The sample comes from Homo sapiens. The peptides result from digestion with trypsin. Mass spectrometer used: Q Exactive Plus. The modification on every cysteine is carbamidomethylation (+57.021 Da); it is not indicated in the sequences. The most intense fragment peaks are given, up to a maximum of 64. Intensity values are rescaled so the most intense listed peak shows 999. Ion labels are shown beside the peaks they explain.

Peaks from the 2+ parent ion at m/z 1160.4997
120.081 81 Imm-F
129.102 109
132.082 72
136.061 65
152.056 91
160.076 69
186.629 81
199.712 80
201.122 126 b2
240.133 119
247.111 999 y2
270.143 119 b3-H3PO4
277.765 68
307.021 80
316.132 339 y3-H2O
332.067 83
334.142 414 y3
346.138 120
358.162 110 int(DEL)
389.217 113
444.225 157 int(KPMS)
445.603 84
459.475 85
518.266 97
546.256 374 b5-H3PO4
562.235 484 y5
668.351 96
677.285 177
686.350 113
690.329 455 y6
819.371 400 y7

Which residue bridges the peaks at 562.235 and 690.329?
The residue matching the gap of 128.094 is lysine (K), residue mass 128.095.

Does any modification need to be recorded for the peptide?
Yes, it carries phosphorylation on S3.

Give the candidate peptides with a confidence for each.
SLS[Phospho]FEMQQDELIEKPMSPM
Confidence: fairly high
Other contenders: S[Phospho]LSFEMQQDELIEKPMSPM, very low

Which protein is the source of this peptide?
Influenza virus NS1A-binding protein (IVNS1ABP, Q9Y6Y0), residues 336 to 354.

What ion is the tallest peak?
At m/z 247.111: y2, corresponding to the last 2 residues (PM), charge 1+.

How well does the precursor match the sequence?
The computed m/z is 1160.5010; the error is therefore -1.1 ppm.

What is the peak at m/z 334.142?
Identity of m/z 334.142: y3 - the last 3 residues (SPM), charge 1+.